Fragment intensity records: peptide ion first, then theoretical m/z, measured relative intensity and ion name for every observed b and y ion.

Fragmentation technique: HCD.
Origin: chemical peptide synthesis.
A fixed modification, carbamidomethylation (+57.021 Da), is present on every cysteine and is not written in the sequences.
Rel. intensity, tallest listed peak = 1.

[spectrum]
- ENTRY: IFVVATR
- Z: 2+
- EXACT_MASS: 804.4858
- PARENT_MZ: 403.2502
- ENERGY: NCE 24
# m/z,intensité,attribution
175.119,0.02,y1
261.160,0.36,b2
273.174,0.02,y5++
276.167,0.02,y2
346.708,0.01,y6++
347.204,0.13,y3
360.228,0.05,b3
446.272,0.39,y4
545.341,1.00,y5
692.409,0.28,y6

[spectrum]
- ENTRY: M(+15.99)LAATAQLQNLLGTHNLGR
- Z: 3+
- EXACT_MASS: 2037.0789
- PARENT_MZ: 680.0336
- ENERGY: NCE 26
# m/z,intensité,attribution
175.119,0.01,y1
232.140,0.05,y2
261.127,0.45,b2
298.667,0.02,y5++
332.164,0.35,b3
345.224,0.02,y3
349.191,0.02,y6++
403.201,0.08,b4
434.243,0.02,y8++
459.267,0.05,y4
504.249,0.03,b5
547.807,0.01,y10++
596.326,0.06,y5
611.836,0.06,y11++
668.378,0.13,y12++
697.374,0.06,y6
703.344,0.02,b7
732.408,0.16,y13++
754.395,0.29,y7
767.926,0.28,y14++
816.428,0.02,b8
818.450,0.45,y15++
853.968,0.70,y16++
867.480,0.22,y8
889.487,1.00,y17++
946.029,0.07,y18++
980.564,0.04,y9
1094.607,0.11,y10
1222.665,0.10,y11
1335.749,0.03,y12

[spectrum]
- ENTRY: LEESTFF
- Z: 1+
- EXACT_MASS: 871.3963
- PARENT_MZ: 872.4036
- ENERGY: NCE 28
# m/z,intensité,attribution
166.086,0.03,y1
243.134,1.00,b2
313.155,0.44,y2
372.177,0.83,b3
414.202,0.16,y3
459.209,0.20,b4
501.234,0.12,y4
560.256,0.30,b5
630.277,0.07,y5
707.325,0.15,b6
759.320,0.02,y6

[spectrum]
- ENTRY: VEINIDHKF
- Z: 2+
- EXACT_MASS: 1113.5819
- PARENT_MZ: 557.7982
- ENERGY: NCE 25
# m/z,intensité,attribution
166.086,0.04,y1
229.118,1.00,b2
294.181,0.12,y2
342.202,0.12,b3
387.201,0.03,y6++
431.240,0.20,y3
443.743,0.72,y7++
456.245,0.11,b4
475.259,0.12,b8++
508.264,0.32,y8++
546.267,0.20,y4
569.329,0.06,b5
659.351,0.16,y5
684.356,0.06,b6
773.394,0.57,y6
821.415,0.07,b7
886.478,0.93,y7
949.510,0.03,b8
1015.521,0.16,y8

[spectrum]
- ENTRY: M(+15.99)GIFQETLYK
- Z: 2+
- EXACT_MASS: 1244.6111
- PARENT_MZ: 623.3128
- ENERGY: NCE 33
# m/z,intensité,attribution
147.113,0.25,y1
205.064,0.53,b2
310.176,0.35,y2
318.148,0.86,b3
391.208,0.02,y6++
423.260,0.13,y3
464.742,0.05,y7++
524.308,0.20,y4
653.350,0.25,y5
722.318,0.01,b6
781.409,0.24,y6
928.477,1.00,y7
1041.562,0.07,y8
1098.583,0.11,y9

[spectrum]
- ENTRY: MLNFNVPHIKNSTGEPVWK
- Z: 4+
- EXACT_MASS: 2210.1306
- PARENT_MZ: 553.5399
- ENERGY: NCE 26
# m/z,intensité,attribution
147.113,0.08,y1
245.132,0.39,b2
265.160,0.05,y4++
333.192,0.09,y2
359.175,0.06,b3
498.268,0.11,y13+++
529.313,0.20,y4
573.301,0.12,y10++
618.328,0.31,y16+++
620.286,0.02,b5
629.843,0.07,y11++
656.343,1.00,y17+++
694.037,0.39,y18+++
698.373,0.09,y12++
715.377,0.20,y6
719.354,0.02,b6
746.899,0.94,y13++
796.433,0.15,y14++
816.425,0.08,y7
853.455,0.55,y15++
903.457,0.04,y8
926.989,0.26,y16++
984.010,0.06,y17++
1017.500,0.05,y9

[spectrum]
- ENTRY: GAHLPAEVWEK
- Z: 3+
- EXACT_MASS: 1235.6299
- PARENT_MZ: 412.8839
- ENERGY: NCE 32
# m/z,intensité,attribution
147.113,0.30,y1
231.621,0.02,y3++
238.634,0.17,b5++
266.125,1.00,b3
274.153,0.04,b6++
276.155,0.45,y2
281.155,0.07,y4++
338.674,0.02,b7++
379.209,0.96,b4
462.235,0.91,y3
476.262,0.14,b5
547.299,0.33,b6
561.303,0.41,y4
676.341,0.25,b7
690.346,0.17,y5
761.383,0.04,y6
775.410,0.02,b8

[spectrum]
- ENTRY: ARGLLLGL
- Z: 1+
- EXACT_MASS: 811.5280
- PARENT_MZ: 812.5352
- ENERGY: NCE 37
# m/z,intensité,attribution
189.123,0.14,y2
228.146,1.00,b2
285.167,0.29,b3
302.207,0.29,y3
398.251,0.24,b4
511.335,0.48,b5
624.419,0.24,b6
681.441,0.19,b7
741.498,0.14,y7

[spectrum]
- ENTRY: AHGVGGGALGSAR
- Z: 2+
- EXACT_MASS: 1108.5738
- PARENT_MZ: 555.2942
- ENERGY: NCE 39
# m/z,intensité,attribution
175.119,0.15,y1
209.103,1.00,b2
246.156,0.03,y2
266.125,0.54,b3
333.188,0.02,y3
365.193,0.05,b4
390.210,0.05,y4
422.215,0.02,b5
503.294,0.04,y5
519.776,0.19,y12++
536.258,0.01,b7
574.331,0.03,y6
607.295,0.02,b8
631.352,0.05,y7
688.374,0.10,y8
745.395,0.55,y9
844.464,0.20,y10
901.485,0.96,y11

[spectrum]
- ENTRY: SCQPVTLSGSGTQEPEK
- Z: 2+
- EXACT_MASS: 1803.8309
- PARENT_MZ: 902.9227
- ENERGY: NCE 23
# m/z,intensité,attribution
147.113,0.03,y1
248.070,0.35,b2
373.208,0.41,y3
376.129,0.68,b3
473.181,0.08,b4
502.251,0.09,y4
572.250,0.40,b5
630.309,0.05,y5
673.297,0.17,b6
715.362,0.57,y14++
731.357,0.03,y6
779.391,0.53,y15++
786.381,0.41,b7
788.378,0.16,y7
859.407,0.03,y16++
873.413,0.19,b8
875.411,0.10,y8
930.435,0.03,b9
932.432,0.47,y9
1017.467,0.04,b10
1019.464,1.00,y10
1074.488,0.01,b11
1132.548,0.39,y11
1175.536,0.02,b12
1233.596,0.57,y12
1303.595,0.04,b13
1332.664,0.06,y13
1429.717,0.92,y14
1432.637,0.13,b14
1557.776,0.02,y15

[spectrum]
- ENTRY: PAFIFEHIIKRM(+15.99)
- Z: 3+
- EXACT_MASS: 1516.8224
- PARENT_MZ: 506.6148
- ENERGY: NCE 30
# m/z,intensité,attribution
169.097,0.45,b2
316.166,0.14,b3
322.154,0.04,y2
338.712,0.04,y5++
407.242,0.23,y6++
421.713,0.20,b7++
429.250,0.04,b4
450.249,0.10,y3
471.763,0.06,y7++
545.297,0.35,y8++
563.333,0.28,y4
601.839,0.33,y9++
675.374,1.00,y10++
676.417,0.10,y5
705.361,0.09,b6
710.892,0.77,y11++
813.476,0.11,y6
842.420,0.07,b7
942.519,0.03,y7
1089.587,0.07,y8

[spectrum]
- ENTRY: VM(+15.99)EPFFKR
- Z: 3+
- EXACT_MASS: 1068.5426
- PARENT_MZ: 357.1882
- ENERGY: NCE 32
# m/z,intensité,attribution
175.119,0.59,y1
225.645,0.02,y3++
247.111,0.06,b2
299.179,0.03,y4++
303.214,0.30,y2
347.705,0.32,y5++
376.154,0.06,b3
450.282,0.53,y3
485.744,0.01,y7++
597.351,0.47,y4
694.404,1.00,y5
823.446,0.05,y6

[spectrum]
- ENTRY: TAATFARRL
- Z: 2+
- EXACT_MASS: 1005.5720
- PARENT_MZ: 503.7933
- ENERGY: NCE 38
# m/z,intensité,attribution
132.102,0.02,y1
173.092,1.00,b2
244.129,0.23,b3
258.174,0.01,y4++
288.203,0.08,y2
331.708,0.02,y5++
345.177,0.05,b4
382.232,0.04,y6++
417.751,0.09,y7++
438.246,0.17,b8++
453.269,0.19,y8++
515.341,0.03,y4
662.410,0.06,y5
719.383,0.06,b7
763.457,0.07,y6
834.494,0.11,y7
905.532,0.03,y8